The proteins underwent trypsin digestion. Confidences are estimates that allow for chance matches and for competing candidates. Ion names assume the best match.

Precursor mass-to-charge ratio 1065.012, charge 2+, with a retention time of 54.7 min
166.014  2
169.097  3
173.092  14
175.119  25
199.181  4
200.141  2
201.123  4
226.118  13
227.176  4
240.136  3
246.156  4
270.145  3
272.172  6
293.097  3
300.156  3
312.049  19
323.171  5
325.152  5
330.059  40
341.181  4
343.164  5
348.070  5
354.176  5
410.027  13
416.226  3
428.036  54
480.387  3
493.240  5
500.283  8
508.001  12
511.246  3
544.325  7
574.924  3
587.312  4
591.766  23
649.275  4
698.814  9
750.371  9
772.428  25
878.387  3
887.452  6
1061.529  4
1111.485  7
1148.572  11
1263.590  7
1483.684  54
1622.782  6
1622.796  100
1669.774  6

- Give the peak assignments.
  175.119: y1, 246.156: y2, 544.325: y5, 772.428: y7, 887.452: y8, 1148.572: y10, 1263.590: y11, 1483.684: y13, 1669.774: y15, 173.092: b2, 343.164: b4-18, 300.156: int(VEA)

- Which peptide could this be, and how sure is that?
  * ATSTVSVGYDNFDVEALNAR | 0.99